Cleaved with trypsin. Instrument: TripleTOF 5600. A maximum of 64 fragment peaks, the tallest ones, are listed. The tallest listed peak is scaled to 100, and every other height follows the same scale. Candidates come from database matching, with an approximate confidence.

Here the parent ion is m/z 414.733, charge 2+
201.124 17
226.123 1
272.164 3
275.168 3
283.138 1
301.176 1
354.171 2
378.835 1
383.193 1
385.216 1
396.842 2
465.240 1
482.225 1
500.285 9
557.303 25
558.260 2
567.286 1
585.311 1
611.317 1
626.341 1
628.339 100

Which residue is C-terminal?
K (lysine).

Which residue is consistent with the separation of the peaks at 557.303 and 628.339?
A difference of 71.036 is observed; it matches alanine (A), residue mass 71.037.

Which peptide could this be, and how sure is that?
* SLAGPQGAK | 99%

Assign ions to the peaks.
275.168 = y(3); 500.285 = y(5); 557.303 = y(6); 628.339 = y(7); 201.124 = b(2); 272.164 = b(3); 611.317 = b(7)

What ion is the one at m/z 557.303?
m/z 557.303 is y(6): the last 6 residues (GPQGAK), charge 1+.